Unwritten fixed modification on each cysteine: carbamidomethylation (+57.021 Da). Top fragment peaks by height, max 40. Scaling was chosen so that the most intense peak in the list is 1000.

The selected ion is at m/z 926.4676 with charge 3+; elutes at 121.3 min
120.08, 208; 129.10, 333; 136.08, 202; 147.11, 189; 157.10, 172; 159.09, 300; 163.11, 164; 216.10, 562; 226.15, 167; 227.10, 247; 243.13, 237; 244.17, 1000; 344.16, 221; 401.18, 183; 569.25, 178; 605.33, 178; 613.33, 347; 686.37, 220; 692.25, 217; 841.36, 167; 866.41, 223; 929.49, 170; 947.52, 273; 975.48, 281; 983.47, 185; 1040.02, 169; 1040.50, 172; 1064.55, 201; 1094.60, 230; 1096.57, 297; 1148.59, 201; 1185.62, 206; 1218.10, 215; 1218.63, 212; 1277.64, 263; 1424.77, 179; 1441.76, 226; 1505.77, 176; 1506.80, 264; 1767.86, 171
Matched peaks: 147.11 (y1), 244.17 (y2), 605.33 (y5), 947.52 (y8), 1094.60 (y9), 1505.77 (y13), 216.10 (b2), 344.16 (b3), 401.18 (b4), 129.10 (y1-H2O), 226.15 (y2-H2O), 1441.76 (y13-CH4SO), 569.25 (b5-H2O), 120.08 (immonium F), 159.09 (immonium W)
Leading candidate: SQQGWLEIDKSPEGQFTQLM[+15.9949]TLPK 90%
Modified residues: oxidation on M20 | Explained intensity: 45% | Cleavages seen: 9 of 23 | Source protein: Phosphatidate cytidylyltransferase, mitochondrial (TAMM41, Q96BW9) | Organism: Homo sapiens | Measured neutral mass: 2776.381 Da

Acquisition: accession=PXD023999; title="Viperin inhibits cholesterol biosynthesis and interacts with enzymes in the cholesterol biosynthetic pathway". Taxon: Homo sapiens. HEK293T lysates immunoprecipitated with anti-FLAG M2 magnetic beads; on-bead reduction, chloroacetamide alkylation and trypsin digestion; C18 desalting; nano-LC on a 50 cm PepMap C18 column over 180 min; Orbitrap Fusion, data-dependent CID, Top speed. The sample: strain: HEK293T; material: cells; genotype: 3x-FLAG-viperin overexpression; treatment: anti-FLAG pull-down; extract: anti-FLAG immunoprecipitation. Cleaved with trypsin. Setup: Orbitrap Fusion, HCD.